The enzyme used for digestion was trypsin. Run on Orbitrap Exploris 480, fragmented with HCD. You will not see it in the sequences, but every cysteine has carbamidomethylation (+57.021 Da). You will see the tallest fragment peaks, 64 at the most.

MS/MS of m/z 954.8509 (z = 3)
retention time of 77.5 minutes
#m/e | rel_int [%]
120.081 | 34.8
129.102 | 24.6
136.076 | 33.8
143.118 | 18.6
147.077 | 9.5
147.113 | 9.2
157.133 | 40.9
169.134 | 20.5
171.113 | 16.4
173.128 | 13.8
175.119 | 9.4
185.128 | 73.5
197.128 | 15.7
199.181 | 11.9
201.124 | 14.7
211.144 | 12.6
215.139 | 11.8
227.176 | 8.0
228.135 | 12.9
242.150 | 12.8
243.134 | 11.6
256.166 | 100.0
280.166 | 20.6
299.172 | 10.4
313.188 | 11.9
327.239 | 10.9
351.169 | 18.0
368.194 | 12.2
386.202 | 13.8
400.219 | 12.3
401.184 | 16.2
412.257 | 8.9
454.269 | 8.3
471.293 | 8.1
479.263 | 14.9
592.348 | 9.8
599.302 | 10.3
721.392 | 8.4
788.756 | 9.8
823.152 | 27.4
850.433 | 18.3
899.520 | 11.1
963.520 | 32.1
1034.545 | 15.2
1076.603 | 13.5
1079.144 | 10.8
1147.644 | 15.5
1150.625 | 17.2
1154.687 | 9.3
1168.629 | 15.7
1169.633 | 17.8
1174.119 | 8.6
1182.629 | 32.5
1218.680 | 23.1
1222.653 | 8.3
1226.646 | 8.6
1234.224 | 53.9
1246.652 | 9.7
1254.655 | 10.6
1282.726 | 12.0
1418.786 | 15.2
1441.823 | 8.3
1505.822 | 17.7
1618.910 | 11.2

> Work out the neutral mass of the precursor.
2861.531 Da = 3 × (m/z − 1.00728).

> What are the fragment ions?
y1 +K = 147.113, y3 +GM[Oxidation] = 351.169, y4 +K = 479.263, y5 +I = 592.348, y6 +E = 721.392, y7 +E = 850.433, y8 +L = 963.520, y9 +I = 1076.603, y10 +A = 1147.644, y11 +A = 1218.680, y13 +SI = 1418.786, y14 +S = 1505.822, y15 +L = 1618.910, y22(2+) = 1182.629, y24(2+) +GS = 1254.655, b2 +AI = 185.128, b3 +A = 256.166, b5 +VG = 412.257, y1-H2O = 129.102, y8-CH4SO = 899.520, y14-CH4SO = 1441.823, y22-CH4SO(2+) = 1150.625, y22-NH3(2+) = 1174.119, y24-CH4SO(2+) = 1222.653, a2 = 157.133, int. AV-CO = 143.118, int. AV = 171.113, int. TV-CO = 173.128, int. IL-CO = 199.181, int. TV = 201.124, int. LE-CO = 215.139, int. IL = 227.176, int. AVG = 228.135, int. LE = 243.134, imm(Y) = 136.076

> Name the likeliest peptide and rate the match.
AIAVGSPTVNNGYLSSIAAILEEIKGM[Oxidation]K - near certain